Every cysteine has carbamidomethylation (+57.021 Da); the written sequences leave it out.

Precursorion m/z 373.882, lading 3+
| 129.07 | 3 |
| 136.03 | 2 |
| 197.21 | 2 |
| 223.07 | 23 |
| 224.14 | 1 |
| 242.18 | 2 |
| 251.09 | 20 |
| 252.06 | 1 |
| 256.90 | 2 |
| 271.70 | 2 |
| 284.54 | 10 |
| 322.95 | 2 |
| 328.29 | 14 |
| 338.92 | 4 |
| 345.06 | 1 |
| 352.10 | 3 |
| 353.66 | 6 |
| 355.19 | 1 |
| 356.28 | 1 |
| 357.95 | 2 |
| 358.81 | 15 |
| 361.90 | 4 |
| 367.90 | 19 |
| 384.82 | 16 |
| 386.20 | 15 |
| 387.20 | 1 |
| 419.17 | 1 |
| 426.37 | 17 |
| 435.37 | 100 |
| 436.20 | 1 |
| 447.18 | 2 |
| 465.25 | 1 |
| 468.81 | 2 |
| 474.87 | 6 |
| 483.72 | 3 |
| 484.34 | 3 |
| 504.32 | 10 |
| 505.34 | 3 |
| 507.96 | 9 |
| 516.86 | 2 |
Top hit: SYTLLRPGGR 99%
Calculated monoisotopic mass: 1118.6196 Da
Share of listed intensity explained: 72%
Cleavages seen: 5 of 9
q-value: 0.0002
Order taken from the database: L5-R6, P7-R10
Annotated peaks:
386.20,y4
328.29,y6 2+
384.82,y7 2+
435.37,y8 2+
516.86,y9 2+
251.09,b2
352.10,b3
426.37,y8-H2O 2+
507.96,y9-H2O 2+
447.18,b4-H2O
358.81,b6-H2O 2+
223.07,a2
136.03,imm Y
387.20,y4 isotope

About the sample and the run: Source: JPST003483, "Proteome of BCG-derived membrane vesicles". The sample was sourced from Mycobacterium tuberculosis variant bovis BCG. Experimental condition: strain: BCG; material: membrane vesicles; extract: SDS-PAGE in-gel tryptic digest. Proteins were subjected to digestion with trypsin. Instrument = LTQ Orbitrap Velos Pro. Low-resolution MS/MS; allow 0.5 m/z on fragment masses.